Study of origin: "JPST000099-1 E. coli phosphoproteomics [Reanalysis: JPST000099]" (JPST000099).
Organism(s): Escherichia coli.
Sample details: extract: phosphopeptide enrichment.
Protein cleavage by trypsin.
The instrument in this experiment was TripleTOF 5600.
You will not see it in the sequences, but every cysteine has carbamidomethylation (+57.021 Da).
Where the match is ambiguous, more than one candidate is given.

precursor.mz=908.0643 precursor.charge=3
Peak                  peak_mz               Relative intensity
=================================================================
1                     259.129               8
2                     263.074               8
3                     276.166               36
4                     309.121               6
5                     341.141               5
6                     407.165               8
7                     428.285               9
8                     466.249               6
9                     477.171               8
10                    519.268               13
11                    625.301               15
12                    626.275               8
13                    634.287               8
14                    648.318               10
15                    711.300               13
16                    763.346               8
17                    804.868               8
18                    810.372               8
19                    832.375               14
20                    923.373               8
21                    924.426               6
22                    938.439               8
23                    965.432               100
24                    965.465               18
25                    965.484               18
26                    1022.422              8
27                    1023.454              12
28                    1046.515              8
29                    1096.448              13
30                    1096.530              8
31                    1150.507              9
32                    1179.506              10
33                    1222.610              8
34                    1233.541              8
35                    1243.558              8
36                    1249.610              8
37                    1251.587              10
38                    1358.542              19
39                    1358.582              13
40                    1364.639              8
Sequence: DPHGNIECVQTLDMM[Oxidation]PENFSDTR, possible; or DPHGNIECVQTLDM[Oxidation]MPENFSDTR, possible
Source protein: 6-phosphogluconolactonase (pgl, Q8X926)
Observed mass: 2721.171 Da
Matched peaks for the leading candidate: y2 at 276.166 | y5 at 625.301 | y8 at 965.432 | y11 at 1358.542 | b4 at 407.165 | b6 at 634.287 | b7 at 763.346 | b8 at 923.373 | b9 at 1022.422 | b10 at 1150.507 | b11++ at 626.275 | b12 at 1364.639 | y10-CH4SO at 1179.506 | b11-H2O at 1233.541 | PHGNI internal at 519.268